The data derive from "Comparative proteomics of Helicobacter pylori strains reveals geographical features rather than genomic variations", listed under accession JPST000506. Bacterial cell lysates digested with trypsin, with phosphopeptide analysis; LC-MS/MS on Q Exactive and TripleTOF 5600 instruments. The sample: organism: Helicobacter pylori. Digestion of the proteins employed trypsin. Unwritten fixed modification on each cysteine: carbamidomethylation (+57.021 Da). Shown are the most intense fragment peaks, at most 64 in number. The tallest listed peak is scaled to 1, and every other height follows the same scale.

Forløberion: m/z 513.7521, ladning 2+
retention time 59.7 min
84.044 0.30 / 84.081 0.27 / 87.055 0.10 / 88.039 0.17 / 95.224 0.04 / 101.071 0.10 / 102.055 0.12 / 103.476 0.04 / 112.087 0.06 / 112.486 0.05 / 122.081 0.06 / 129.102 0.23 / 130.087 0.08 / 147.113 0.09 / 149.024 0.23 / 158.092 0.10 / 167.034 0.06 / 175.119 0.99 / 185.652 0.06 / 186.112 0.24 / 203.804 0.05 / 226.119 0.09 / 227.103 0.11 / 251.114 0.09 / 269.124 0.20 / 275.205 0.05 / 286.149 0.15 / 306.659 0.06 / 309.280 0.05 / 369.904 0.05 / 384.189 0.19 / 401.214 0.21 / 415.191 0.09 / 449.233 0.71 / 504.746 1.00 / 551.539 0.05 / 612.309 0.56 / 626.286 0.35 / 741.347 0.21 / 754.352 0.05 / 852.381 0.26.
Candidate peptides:
1. EREPNPER | 98%
Modified residues: none | Calculated mass: 1025.4890 Da | Explained intensity: 72% | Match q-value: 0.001 | Order taken from the database: P4-N5, P6-E7
Fragment annotation:
mz,ion
84.044,Imm-E-H2O
87.055,Imm-N
102.055,a1
112.087,Imm-R-NH3
158.092,y1-NH3
175.119,y1
227.103,int(EP)
269.124,b2-NH3
286.149,b2
306.659,y5 2+
384.189,y3-NH3
401.214,y3
415.191,b3
449.233,y7 2+
504.746,prec-H2O 2+
612.309,y5
626.286,b5
741.347,y6
852.381,b7